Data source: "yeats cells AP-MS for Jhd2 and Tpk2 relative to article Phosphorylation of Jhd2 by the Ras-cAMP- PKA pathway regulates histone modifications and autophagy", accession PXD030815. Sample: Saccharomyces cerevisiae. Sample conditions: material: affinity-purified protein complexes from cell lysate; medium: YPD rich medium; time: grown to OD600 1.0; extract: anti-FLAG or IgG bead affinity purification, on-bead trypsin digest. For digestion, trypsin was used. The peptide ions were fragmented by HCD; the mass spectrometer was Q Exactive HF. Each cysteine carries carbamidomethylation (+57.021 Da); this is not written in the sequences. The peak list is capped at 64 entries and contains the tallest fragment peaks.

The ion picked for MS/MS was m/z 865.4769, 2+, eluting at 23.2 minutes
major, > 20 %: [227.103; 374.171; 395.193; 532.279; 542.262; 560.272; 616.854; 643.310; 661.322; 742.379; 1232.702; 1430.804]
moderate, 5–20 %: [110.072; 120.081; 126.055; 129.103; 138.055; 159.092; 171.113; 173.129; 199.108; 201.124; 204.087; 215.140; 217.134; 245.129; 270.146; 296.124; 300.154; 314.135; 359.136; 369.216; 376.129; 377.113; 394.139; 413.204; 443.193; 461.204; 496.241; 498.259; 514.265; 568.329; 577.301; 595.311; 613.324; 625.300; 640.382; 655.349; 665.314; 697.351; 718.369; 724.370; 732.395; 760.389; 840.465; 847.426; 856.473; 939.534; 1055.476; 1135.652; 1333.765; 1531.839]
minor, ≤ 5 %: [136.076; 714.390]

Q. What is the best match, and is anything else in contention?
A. TPTPTPPVVAEPAISPR
Match probability: 99%

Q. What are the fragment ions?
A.
171.113,a2
199.108,b2
300.154,b3
369.216,int(PAIS)
498.259,b5
568.329,y11++
577.301,b6-H2O
595.311,b6
616.854,y12++
640.382,y6
840.465,y8
856.473,p-H2O++
939.534,y9
1135.652,y11
1232.702,y12
1333.765,y13
1430.804,y14
1531.839,y15

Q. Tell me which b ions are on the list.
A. b2, b3, b5 and b6.